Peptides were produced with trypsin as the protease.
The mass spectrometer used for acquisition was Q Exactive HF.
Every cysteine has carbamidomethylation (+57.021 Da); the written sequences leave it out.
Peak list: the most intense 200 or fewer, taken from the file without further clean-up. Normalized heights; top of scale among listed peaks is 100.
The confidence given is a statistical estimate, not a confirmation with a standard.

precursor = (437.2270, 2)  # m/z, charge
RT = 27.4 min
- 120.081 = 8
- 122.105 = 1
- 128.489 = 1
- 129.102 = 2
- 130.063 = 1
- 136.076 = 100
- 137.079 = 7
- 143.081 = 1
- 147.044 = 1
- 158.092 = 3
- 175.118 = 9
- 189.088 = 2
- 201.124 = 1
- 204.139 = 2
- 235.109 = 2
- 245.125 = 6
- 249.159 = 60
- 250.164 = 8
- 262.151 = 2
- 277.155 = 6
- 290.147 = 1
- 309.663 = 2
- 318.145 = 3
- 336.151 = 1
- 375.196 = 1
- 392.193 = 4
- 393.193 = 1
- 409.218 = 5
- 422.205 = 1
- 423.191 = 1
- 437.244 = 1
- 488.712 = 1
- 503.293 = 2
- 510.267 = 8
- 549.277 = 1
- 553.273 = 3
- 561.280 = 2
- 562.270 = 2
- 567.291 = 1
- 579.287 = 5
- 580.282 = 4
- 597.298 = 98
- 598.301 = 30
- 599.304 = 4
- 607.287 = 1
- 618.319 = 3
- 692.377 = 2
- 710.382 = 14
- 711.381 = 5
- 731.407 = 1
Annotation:
y1 +R: 175.118
y2 +S: 262.151
y3 +F: 409.218
y4 +T: 510.267
y5 +S: 597.298
y6 +I: 710.382
b2 +YI: 277.155
y1-NH3: 158.092
y2-NH3: 245.125
y3-NH3: 392.193
y5-H2O: 579.287
y5-H2O^2: 290.147
y6-H2O: 692.377
a2: 249.159
int ST: 189.088
int IS: 201.124
int FS: 235.109
imm(F): 120.081
imm(Y): 136.076
imm(Y) isotope: 137.079
a2 isotope: 250.164
y3-NH3 isotope: 393.193
y5 isotope: 598.301
y5 2nd isotope: 599.304
y6 isotope: 711.381
ID: YISTFSR
Match probability: 0.99
Alternative assignments: none in contention
PTMs: none; Chemical formula: C40H60N10O12; Precursor error: +0.3 ppm; Precursor neutral mass: 872.439 Da